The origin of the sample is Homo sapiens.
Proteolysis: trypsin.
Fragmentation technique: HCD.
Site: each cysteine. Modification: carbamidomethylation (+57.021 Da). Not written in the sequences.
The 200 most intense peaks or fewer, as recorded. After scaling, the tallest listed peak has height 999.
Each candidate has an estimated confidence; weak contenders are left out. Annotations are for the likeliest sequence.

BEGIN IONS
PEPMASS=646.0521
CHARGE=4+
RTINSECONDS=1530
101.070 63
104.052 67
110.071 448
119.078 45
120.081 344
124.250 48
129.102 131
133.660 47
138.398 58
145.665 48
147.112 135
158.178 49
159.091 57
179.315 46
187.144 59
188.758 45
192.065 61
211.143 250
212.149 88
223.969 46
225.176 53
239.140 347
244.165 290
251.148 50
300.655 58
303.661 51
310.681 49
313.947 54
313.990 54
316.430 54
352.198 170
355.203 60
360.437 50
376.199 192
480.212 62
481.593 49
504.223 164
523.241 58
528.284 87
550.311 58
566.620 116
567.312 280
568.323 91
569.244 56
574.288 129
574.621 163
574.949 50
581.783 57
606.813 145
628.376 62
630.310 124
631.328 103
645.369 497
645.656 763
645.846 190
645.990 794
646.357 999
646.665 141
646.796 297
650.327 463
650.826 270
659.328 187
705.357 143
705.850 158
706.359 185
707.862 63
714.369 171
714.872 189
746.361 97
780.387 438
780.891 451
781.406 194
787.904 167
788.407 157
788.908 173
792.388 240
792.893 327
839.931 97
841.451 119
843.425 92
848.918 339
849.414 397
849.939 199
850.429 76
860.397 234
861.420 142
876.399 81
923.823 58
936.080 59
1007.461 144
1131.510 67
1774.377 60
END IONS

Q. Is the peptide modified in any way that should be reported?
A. Yes. Modification entry: oxidation on M8.

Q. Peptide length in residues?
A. Number of residues: 22.

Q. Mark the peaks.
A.
ion	m/z
imm M	104.052
imm H	110.071
imm F	120.081
y1	147.112
y2	244.165
y3-H2O	355.203
b8 2+	504.223
b4	528.284
y5	567.312
b9-NH3 2+	569.244
y15 3+	574.621
y11 2+	606.813
a5	631.328
y12 2+	650.327
y12 2+ isotope	650.826
b5	659.328
y13-H2O 2+	705.357
y13-NH3 2+	705.850
y13 2+	714.369
y13 2+ isotope	714.872
b6	746.361
y14 2+	787.904
y14 2+ isotope	788.407
y14 2+ 2nd isotope	788.908
y7	841.451
b7	860.397
y15 2+	861.420

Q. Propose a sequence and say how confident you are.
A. RLEEMSNM(+15.99)FQSSGVQHHPPEPK, confident

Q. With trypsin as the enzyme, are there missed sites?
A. No cut occurred after R1, so the count is 1.